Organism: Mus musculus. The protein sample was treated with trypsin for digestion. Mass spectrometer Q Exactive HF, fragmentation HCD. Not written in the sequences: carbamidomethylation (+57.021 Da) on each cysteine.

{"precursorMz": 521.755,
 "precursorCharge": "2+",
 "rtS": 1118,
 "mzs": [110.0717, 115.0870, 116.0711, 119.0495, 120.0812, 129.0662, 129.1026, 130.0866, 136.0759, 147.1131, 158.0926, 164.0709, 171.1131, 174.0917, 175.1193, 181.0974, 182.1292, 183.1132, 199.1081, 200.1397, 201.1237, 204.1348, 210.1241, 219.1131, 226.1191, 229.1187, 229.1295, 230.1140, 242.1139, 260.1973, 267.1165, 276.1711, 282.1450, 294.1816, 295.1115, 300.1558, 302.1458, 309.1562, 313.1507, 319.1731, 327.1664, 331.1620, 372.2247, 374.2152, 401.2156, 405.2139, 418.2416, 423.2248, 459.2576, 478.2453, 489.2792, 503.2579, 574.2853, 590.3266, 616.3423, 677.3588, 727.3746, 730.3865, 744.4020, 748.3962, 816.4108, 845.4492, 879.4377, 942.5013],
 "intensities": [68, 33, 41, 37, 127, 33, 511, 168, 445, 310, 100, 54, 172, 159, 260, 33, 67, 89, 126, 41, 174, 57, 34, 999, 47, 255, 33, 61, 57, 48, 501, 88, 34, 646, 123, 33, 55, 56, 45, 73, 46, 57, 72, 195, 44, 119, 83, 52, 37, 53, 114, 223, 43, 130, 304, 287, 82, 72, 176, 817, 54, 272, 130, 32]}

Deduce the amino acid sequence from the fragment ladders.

Precursor (2+) at m/z 521.755: neutral mass 1041.495 Da.

From a start of water plus a proton (19.018), the y ions read from the C-terminal end:
y1 175.1193: +156.1015 = R
y3 319.1731: +144.0538 = perhaps G + S (order unknown)
y4 418.2416: +99.0685 = V
y5 489.2792: +71.0376 = A
y6 590.3266: +101.0474 = T
y7 677.3588: +87.0322 = S
y8 748.3962: +71.0374 = A
y9 879.4377: +131.0415 = M
From the last y ion to the whole peptide (MH+): 163.07 = Y

Partial sequence: YMASTAV{144.0538}R.

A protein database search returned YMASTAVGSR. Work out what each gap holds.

Gap 144.0538 -> GS (144.053)
Calculated mass 1041.491 Da; observed 1041.495 Da.

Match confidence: high, 99%
Peak labels: y1 at 175.1193, y3 at 319.1731, y4 at 418.2416, y5 at 489.2792, y6 at 590.3266, y7 at 677.3588, y8 at 748.3962, y9 at 879.4377, b2 at 295.1115, y1-NH3 at 158.0926, y3-NH3 at 302.1458, y4-NH3 at 401.2156, y8-H2O at 730.3865, a2 at 267.1165, internal ASTA at 331.1620, immonium Y at 136.0759